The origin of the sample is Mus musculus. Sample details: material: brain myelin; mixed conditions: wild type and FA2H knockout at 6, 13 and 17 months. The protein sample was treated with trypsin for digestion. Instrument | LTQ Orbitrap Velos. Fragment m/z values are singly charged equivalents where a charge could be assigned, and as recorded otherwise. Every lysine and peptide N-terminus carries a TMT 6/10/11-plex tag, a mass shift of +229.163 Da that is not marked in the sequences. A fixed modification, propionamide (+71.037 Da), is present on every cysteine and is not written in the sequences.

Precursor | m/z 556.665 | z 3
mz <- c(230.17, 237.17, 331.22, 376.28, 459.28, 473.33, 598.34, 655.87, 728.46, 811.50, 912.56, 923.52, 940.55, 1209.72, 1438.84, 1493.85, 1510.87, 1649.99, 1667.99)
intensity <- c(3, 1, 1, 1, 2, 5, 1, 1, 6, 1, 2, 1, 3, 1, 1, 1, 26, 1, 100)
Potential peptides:
  TQPVREPSAPK: 99%
Molecular formula: C68[13C]8H128N18[15N]2O21 | Share of listed intensity explained: 80% | Bond coverage: 6 of 10 | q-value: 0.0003 | Protein: Neural cell adhesion molecule 1 (Ncam1, P13595) | Residues the ladder does not order: P3-R5, P7-A9
Identified fragments: intact tag (230.17), y2++ (237.17), b1+ (331.22), y1+ (376.28), b2+ (459.28), y2+ (473.33), b9++ (598.34), y5+ (728.46), b5+ (811.50), a6+ (912.56), b6-NH3+ (923.52), b6+ (940.55), y9+ (1209.72), prec+ (1667.99)